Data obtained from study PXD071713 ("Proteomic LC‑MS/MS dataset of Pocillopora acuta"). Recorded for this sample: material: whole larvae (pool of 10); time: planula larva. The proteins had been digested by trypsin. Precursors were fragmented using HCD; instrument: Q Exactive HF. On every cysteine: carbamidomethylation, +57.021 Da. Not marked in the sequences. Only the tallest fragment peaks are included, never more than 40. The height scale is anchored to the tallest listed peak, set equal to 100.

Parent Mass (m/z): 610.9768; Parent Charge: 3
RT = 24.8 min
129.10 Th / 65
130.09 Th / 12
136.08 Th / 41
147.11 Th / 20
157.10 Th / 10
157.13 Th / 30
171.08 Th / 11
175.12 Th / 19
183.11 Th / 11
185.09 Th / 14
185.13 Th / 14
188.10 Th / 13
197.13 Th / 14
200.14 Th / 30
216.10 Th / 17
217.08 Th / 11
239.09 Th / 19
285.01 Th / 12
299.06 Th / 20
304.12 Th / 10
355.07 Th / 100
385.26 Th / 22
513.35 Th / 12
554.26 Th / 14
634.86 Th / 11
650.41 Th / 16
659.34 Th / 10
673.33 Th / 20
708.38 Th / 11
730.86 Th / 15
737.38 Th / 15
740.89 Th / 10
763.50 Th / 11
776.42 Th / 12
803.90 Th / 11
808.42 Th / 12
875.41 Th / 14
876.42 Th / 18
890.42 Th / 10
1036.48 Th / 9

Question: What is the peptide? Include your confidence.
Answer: NTAEM(+15.99)YDNILHKPLR - 99%

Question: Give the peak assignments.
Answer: 136.08 is imm. Y, 175.12 is y1, 188.10 is a2, 216.10 is b2, 385.26 is y3, 513.35 is y4, 634.86 is y10++, 650.41 is y5, 708.38 is y11++, 763.50 is y6, 776.42 is y13-CH4SO++, 808.42 is y13++

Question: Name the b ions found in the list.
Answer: b2.

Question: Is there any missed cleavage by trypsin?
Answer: No site was missed.

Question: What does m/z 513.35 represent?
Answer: m/z: 513.35 | Ion: y4 | Description: the last 4 residues (KPLR), charge 1+

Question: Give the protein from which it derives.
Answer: Uncharacterized protein (PMEA_00004075, A0AAU9WED0, Pocillopora meandrina), residues 359 to 373.